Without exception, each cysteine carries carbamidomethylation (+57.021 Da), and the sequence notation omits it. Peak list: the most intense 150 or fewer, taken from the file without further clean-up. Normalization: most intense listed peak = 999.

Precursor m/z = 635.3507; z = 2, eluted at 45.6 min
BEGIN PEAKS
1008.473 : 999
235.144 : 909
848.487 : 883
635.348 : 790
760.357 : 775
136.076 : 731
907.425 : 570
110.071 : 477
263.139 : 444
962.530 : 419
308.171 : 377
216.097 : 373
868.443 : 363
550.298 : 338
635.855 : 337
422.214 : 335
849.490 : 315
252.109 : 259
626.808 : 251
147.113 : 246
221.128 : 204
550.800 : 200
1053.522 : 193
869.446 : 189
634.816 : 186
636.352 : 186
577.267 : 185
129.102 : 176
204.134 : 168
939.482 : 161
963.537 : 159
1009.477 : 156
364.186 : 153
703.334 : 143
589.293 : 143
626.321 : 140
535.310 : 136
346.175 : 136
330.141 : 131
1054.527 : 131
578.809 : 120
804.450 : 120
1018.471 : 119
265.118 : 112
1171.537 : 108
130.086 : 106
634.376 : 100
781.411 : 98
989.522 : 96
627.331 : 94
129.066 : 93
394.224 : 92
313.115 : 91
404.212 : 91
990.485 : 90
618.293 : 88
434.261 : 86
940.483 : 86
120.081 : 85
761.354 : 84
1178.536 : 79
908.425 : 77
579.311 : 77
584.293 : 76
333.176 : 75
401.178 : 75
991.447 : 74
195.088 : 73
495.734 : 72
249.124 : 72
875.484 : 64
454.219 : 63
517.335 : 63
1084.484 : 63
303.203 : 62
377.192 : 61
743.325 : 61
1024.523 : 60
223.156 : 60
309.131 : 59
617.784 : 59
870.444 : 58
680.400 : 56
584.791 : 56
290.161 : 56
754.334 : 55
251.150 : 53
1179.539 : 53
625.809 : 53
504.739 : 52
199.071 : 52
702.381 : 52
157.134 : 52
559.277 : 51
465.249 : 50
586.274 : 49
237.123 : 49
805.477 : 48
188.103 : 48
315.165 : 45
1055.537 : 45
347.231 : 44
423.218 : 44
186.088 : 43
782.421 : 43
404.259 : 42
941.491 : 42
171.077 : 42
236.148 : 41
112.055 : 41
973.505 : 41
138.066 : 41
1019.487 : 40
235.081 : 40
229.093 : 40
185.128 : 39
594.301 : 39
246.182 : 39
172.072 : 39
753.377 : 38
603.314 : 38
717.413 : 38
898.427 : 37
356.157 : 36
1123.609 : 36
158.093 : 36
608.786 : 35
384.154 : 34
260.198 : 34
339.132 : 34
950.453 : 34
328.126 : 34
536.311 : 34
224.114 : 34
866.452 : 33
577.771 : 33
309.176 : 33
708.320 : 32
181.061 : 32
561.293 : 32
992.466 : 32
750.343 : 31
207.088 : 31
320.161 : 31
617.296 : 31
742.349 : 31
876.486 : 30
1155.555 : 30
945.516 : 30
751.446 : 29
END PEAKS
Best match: LGHNPAYLTGVK
Confidence: 0.99
Lower-ranked matches: none close
Modified residues: none
Elemental formula: C58H92N16O16
Precursor mass error: -0.7 ppm
Share of listed intensity explained: 35%
Bond coverage: 10 of 11
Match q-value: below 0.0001
Neutral mass: 1268.687 Da
Residues whose order the peaks leave open: P5-A6
Labelled peaks:
imm. H 110.071
y1-H2O 129.102
y1-NH3 130.086
imm. Y 136.076
y1 147.113
y2 246.182
b3-H2O 290.161
y3 303.203
b3 308.171
int. GHN 309.131
b3 iso1 309.176
b7^2 377.192
b4 422.214
b4 iso1 423.218
y5 517.335
y10^2 550.298
y10^2 iso1 550.800
y11^2 578.809
y11^2 iso1 579.311
int. PAYLTG 603.314
p^2 635.348
p^2 iso1 635.855
p^2 iso2 636.352
y6 680.400
y8 848.487
y8 iso1 849.490
b8 866.452
y9 962.530
y9 iso1 963.537
b10 1024.523
Apparently also in the isolation window: TNNASM[+15.9949]VTSSLK [z=2] - b2 216.097, y2 260.198, b3 330.141, y3 347.231, b4 401.178, y4 434.261, y5 535.310, y6 634.376, y7 781.411, y8 868.443, y9 939.482, y10 1053.522

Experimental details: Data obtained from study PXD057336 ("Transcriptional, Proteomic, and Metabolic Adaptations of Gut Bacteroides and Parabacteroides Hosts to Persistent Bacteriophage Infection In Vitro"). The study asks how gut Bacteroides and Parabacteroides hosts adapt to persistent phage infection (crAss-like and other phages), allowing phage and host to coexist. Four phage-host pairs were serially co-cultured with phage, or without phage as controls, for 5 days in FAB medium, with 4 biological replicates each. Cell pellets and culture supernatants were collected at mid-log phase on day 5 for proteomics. The peptides come from proteins digested with trypsin. Instrument used: Orbitrap Exploris 480. Fragmentation used: HCD.